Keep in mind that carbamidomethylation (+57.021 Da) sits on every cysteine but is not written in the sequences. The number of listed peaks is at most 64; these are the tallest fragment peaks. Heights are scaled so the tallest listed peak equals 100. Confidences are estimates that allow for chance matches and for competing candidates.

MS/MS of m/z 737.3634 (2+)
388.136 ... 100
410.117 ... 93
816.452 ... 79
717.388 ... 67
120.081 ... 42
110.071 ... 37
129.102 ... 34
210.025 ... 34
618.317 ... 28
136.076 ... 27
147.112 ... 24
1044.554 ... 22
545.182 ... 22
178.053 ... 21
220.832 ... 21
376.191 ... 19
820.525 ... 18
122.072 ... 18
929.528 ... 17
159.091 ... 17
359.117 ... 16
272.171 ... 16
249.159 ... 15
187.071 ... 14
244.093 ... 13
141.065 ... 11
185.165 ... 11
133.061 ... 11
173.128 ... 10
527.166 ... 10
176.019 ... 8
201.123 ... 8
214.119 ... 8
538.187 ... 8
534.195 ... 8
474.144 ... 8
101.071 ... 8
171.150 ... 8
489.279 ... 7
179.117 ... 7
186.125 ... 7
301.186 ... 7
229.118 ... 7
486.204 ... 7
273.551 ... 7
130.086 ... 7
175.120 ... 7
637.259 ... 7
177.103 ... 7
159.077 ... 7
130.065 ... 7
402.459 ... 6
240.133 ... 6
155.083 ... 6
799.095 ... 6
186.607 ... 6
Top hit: ADDQDIVVELNSR - confident, 99%
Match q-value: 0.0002; Precursor neutral mass: 1472.712 Da; Order not shown by the fragments: A1-D2, D3-Q4, N11-S12
Labelled peaks: y1 +R 175.120 | y3 +NS 376.191 | y4 +L 489.279 | y5 +E 618.317 | y6 +V 717.388 | y7 +V 816.452 | y8 +I 929.528 | y9 +D 1044.554 | b2 +AD 187.071 | b5 +DQD 545.182 | b5-H2O 527.166 | a2 159.077 | int DDQ 359.117 | int DDQD 474.144 | Q immonium 101.071

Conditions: Enzyme: trypsin. Note that the instrument was Orbitrap Fusion. Fragments with a clear isotope pattern were recalculated as singly charged ions.